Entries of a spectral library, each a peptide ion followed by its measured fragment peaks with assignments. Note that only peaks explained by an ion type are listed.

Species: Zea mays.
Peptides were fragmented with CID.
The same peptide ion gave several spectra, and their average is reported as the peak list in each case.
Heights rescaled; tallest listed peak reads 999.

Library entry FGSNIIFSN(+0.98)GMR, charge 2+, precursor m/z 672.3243
292.127	31	b3
363.175	74	y3
388.156	31	b4-H2O
389.138	65	b4-NH3
406.167	171	b4
478.200	113	y4
491.254	290	a5
502.226	144	b5-NH3
519.249	198	b5
565.230	241	y5
604.339	71	a6
632.335	48	b6
663.803	81	precursor-NH3++
712.298	789	y6
779.397	39	b7
825.382	999	y7
938.460	186	y8
1052.505	43	y9
1196.565	42	y11
1197.559	56	y11 isotope
ID confidence: confident, 99%

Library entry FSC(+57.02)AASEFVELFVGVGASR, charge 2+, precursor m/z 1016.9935
390.201	695	y4
466.165	191	b4
537.205	506	b5
546.289	999	y6
606.223	212	b6-H2O
624.233	178	b6
735.269	242	b7-H2O
753.277	350	b7
792.424	776	y8
872.344	105	a8
882.333	187	b8-H2O
899.929	148	y17++
900.343	309	b8
905.507	454	y9
999.409	374	b9
1007.971	184	precursor-H2O++
1008.475	290	precursor-NH3++
1034.551	728	y10
1128.455	215	b10
1133.619	337	y11
1241.545	182	b11
1280.683	248	y12
1487.684	123	b13
ID confidence: confident, 99%

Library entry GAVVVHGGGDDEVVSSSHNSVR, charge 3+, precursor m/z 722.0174
327.196	382	b4
328.179	788	internal EVV
393.687	180	y7++
398.275	163	a5
426.269	433	b5
437.198	351	y8++
475.254	230	y4
536.272	188	y10++
547.240	288	b12++
563.319	618	b6
612.311	207	y5
620.347	486	b7
646.301	140	b14++
679.319	350	y20+++
699.341	272	y6
716.001	274	precursor-H2O+++
772.841	119	y15++
786.371	790	y7
801.352	696	y16++
869.876	401	y17++
870.376	506	y17++ isotope
873.403	999	y8
902.421	664	b19++
919.405	376	y18++
964.442	442	b11
972.470	617	y9
1065.481	138	a12
1071.538	180	y10
1093.476	516	b12
1192.547	266	b13
1291.602	165	b14
ID confidence: confident, 99%